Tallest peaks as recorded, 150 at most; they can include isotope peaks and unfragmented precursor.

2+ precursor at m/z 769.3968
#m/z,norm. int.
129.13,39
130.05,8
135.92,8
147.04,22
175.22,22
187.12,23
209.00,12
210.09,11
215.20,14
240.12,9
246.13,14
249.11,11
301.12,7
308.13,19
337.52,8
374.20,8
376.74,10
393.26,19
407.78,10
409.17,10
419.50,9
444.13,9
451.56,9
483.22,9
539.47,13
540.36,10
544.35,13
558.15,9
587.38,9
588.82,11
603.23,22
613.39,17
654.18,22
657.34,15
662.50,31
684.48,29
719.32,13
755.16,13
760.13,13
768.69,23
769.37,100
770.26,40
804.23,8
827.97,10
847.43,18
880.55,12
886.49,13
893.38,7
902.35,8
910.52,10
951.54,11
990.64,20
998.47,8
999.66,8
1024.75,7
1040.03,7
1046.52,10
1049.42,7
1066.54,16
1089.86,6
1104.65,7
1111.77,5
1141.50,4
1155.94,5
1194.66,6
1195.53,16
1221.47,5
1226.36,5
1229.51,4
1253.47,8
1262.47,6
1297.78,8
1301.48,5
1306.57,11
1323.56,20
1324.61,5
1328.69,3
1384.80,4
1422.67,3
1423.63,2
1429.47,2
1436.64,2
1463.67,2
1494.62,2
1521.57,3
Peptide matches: {"TLEQDATYEIAKR": "99%"}
Modifications: none
Molecular formula: C66H108N18O24
Calculated monoisotopic mass: 1536.7784 Da
Precursor error: +0.4 ppm
Matched intensity: 22%
Bonds covered: 8 of 12
Interpreted peaks: 135.92 = immonium Y, 175.22 = y1, 187.12 = a2, 215.20 = b2, 374.20 = y3, 444.13 = a4, 587.38 = b5, 662.50 = y11(2+), 719.32 = y12(2+), 760.13 = parent-H2O(2+), 880.55 = y7, 951.54 = y8, 1066.54 = y9, 1194.66 = y10, 1306.57 = y11-NH3, 1323.56 = y11, 1324.61 = y11 M+1, 1436.64 = y12

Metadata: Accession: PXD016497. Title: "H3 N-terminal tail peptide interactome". The specimen is from Xenopus laevis. The study asks why the histone variant H3.3, and in particular its serine 31, is required for Xenopus gastrulation. Biotinylated H3.3 N-terminal tail peptides (wild type, S31A, phospho-mimic S31D) were used as baits in pull-downs from interphase or mitotic Xenopus egg extracts to identify proteins attracted or repelled by the S31 change. Experimental condition: material: egg extract; extract: biotinylated H3.3 N-terminal tail peptide pull-down, streptavidin beads. The enzyme used for digestion was trypsin. Instrument and fragmentation method: Orbitrap Fusion, HCD. Fragment tolerance: 0.5 m/z.